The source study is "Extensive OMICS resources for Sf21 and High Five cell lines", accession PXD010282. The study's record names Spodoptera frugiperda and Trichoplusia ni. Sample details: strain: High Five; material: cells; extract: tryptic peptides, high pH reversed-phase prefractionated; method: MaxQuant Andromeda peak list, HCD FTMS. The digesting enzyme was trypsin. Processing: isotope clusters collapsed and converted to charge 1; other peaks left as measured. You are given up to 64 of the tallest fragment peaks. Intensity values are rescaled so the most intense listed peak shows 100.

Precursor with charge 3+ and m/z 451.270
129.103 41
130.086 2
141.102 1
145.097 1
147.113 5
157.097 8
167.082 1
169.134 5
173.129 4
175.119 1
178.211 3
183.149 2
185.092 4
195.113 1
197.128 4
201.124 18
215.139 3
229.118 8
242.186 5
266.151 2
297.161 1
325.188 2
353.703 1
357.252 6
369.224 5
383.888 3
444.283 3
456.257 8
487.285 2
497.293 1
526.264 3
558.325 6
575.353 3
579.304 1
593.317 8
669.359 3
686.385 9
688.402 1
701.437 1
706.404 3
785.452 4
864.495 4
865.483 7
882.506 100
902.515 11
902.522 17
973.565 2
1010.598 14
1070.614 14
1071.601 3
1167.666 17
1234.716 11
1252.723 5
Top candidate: VELKPVQNSPIK
Confidence: near certain
Modified residues: none
Monoisotopic mass: 1350.7871 Da
Intensity explained: 70%
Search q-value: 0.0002
Source protein: Uncharacterized protein LOC113493035 (LOC113493035, A0A7E5VE98)
Organism: Trichoplusia ni
Measured neutral mass: 1350.788 Da
Order not fixed by the main ion series: P10-I11
Fragment assignments: 129.103 [y1-H2O] | 130.086 [y1-NH3] | 147.113 [y1] | 157.097 [internal SP-CO] | 167.082 [internal SP-H2O] | 169.134 [internal PV-CO] | 185.092 [internal SP] | 197.128 [internal PV] | 201.124 [a2] | 229.118 [b2] | 242.186 [y2-H2O] | 325.188 [internal PVQ] | 357.252 [y3] | 444.283 [y4] | 497.293 [y9-NH3++] | 526.264 [internal PVQNS] | 558.325 [y5] | 669.359 [y6-NH3] | 686.385 [y6] | 785.452 [y7] | 864.495 [y8-H2O] | 865.483 [y8-NH3] | 882.506 [y8] | 1010.598 [y9] | 1234.716 [y11-H2O] | 1252.723 [y11]